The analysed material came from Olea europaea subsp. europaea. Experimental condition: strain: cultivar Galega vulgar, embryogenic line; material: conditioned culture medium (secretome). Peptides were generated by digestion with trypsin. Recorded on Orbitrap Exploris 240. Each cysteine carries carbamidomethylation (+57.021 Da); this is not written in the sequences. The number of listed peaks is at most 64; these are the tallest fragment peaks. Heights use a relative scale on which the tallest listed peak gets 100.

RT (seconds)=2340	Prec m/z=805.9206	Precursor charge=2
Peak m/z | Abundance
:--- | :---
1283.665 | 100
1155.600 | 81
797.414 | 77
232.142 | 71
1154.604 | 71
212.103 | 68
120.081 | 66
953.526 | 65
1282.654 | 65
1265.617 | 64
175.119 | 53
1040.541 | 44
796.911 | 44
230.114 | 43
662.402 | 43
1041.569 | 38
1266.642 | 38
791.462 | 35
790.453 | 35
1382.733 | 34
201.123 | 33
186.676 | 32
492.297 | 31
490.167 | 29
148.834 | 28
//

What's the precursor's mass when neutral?
M = (m/z − 1.00728) × 2 = 1609.827 Da.

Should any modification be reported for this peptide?
No, none.

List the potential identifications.
1) QTVQNSYQGLFLGR (very strong)

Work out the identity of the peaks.
120.081 (imm F), 175.119 (y_1), 201.123 (internal-TV), 212.103 (b_2-H2O), 230.114 (b_2), 232.142 (y_2), 492.297 (y_4), 662.402 (y_6), 790.453 (y_7), 791.462 (y_7 isotope), 796.911 (precursor-H2O^2), 797.414 (precursor-NH3^2), 953.526 (y_8), 1040.541 (y_9), 1154.604 (y_10), 1155.600 (y_10 isotope), 1265.617 (y_11-NH3), 1282.654 (y_11), 1283.665 (y_11 isotope)

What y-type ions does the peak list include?
y1, y2, y4, y6, y7, y8, y9, y10 and y11.